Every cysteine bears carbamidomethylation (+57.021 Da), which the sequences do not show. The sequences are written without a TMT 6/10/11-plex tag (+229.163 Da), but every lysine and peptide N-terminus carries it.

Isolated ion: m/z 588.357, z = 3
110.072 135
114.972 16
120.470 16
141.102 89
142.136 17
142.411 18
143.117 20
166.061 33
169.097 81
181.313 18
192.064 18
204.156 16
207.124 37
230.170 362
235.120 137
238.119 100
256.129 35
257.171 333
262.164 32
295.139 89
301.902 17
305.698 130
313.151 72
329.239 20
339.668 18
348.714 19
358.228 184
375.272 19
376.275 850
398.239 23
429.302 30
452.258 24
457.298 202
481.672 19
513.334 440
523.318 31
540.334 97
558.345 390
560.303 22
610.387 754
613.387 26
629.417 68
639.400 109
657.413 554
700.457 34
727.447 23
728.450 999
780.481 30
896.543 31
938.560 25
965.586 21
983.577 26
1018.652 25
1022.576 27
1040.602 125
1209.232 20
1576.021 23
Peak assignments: 110.072 imm. H; 141.102 int(AP-CO); 169.097 int(AP); 207.124 int(PH-CO); 230.170 intact tag; 235.120 int(PH); 238.119 int(PAS-H2O); 256.129 int(PAS); 257.171 y2²⁺; 305.698 y3²⁺; 313.151 int(PASG); 358.228 b1; 376.275 y1; 429.302 a2; 457.298 b2; 513.334 y2; 540.334 b3-H2O; 558.345 b3; 610.387 y3; 629.417 a4; 639.400 b4-H2O; 657.413 b4; 700.457 a5; 728.450 b5; 896.543 b7; 938.560 y7; 983.577 b8; 1022.576 b9-H2O; 1040.602 b9
Match: QVTVAPASGLPHK, 0.99
Modifications: only the fixed ones
Intensity explained: 91%
Source protein: Tyrosine-protein kinase ABL1 (ABL1, P00519)
Observed mass: 1762.049 Da
Stretches of unproven order: none

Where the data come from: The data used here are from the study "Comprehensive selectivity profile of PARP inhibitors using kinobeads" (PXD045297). The sample comes from Homo sapiens. Recorded for this sample: material: lysate mix of HEK293, K-562, HepG2 cells and placenta; method: kinobeads pull-down, TMT labelled. Cleaved with trypsin.